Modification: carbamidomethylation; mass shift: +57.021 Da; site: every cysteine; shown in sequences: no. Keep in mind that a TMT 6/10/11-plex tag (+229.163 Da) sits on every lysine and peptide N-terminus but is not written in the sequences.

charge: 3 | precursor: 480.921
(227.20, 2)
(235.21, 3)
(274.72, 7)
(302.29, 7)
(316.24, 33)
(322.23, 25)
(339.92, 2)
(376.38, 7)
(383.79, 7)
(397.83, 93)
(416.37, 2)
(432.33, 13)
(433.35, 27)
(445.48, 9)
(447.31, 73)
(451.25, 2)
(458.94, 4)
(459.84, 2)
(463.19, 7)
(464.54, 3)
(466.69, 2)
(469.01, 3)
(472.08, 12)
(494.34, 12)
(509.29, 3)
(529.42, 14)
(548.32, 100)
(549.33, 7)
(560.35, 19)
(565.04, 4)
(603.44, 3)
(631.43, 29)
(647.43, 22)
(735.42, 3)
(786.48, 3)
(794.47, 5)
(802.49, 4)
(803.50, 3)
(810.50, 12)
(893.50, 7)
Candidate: TYHYVPEFR
Probability: 99%
Other contenders: -
Theoretical neutral mass: 1439.7400 Da
Explained intensity: 80%
Bond coverage: 6 of 8
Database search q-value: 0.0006
From protein: Protein YIPF1 (YIPF1, Q9Y548)
Protein positions: 151-159
Stretches of unproven order: T1-Y2, F8-R9
Fragment ions: 274.72 -> y(4)++ | 316.24 -> b(3)++ | 322.23 -> y(2) | 397.83 -> b(4)++ | 433.35 -> y(3)-H2O | 447.31 -> b(5)++ | 451.25 -> y(3) | 494.34 -> b(2) | 548.32 -> y(4) | 549.33 -> y(4) 13C | 560.35 -> b(7)++ | 603.44 -> a(3) | 631.43 -> b(3) | 647.43 -> y(5) | 794.47 -> b(4) | 810.50 -> y(6) | 893.50 -> b(5)

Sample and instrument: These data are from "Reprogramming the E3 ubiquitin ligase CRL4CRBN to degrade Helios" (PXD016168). Species sampled: Homo sapiens. Sample conditions: run type: fraction series; strain: Jurkat; material: cells; health: T-cell acute lymphoblastic leukemia cell line; time: 4 hours; tmt channels: vehicle (DMSO) x3, ALV1 1 µM, ALV2 1 µM; fraction: 13. The peptides result from digestion with trypsin. Spectra were acquired by CID fragmentation; the instrument was Orbitrap Fusion Lumos. Fragment m/z values are accurate only to about 0.5.